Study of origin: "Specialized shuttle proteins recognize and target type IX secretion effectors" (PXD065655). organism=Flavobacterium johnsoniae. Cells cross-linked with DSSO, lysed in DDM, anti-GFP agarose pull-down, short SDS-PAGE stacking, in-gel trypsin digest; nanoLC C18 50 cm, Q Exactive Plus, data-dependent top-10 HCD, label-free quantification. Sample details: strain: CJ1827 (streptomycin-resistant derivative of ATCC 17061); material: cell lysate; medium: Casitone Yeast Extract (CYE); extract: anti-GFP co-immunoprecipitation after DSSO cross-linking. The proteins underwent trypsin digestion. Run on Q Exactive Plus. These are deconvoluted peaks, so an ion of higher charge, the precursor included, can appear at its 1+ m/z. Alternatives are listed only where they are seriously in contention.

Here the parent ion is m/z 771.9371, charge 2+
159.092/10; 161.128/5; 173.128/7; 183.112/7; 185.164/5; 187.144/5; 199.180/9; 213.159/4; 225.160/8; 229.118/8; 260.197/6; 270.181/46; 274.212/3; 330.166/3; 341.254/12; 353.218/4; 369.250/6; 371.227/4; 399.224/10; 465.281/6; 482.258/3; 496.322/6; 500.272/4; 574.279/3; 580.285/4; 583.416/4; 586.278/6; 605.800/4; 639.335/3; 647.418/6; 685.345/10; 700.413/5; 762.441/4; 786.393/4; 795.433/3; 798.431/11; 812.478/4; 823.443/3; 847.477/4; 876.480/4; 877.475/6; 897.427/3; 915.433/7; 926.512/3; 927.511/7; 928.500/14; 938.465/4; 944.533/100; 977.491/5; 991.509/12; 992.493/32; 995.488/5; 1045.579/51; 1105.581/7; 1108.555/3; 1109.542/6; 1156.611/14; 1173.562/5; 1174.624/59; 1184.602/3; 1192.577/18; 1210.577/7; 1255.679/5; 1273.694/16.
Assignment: VGLVETPFGFHVIK, 99%
Mods: none
Formula: C75H115N17O18
Calculated mass: 1541.8606 Da
Matched intensity: 59%
Cleavages seen: 9 of 13
Protein match: Periplasmic chaperone PpiD (SAMN05444388_101527, A0A1M6QR55)
Protein's organism: Flavobacterium johnsoniae
Order not fixed by the main ion series: V1-L3, G9-F10, I13-K14
Annotation: y8+ at 944.533, y10+ at 1174.624, y9+ at 1045.579, b3+ at 270.181, y11+ at 1273.694, y10-H2O+ at 1156.611, y3-H2O+ at 341.254, internal-GLVE at 399.224, internal-PFGFHV at 685.345, internal-VE at 229.118, y8-NH3+ at 927.511, y4+ at 496.322, internal-PFGFH at 586.278, b4+ at 369.250, y2+ at 260.197, internal-LV-CO at 185.164, y11-H2O+ at 1255.679, y6+ at 700.413, internal-LV at 213.159, y7+ at 847.477, b11+ at 1184.602, internal-VET at 330.166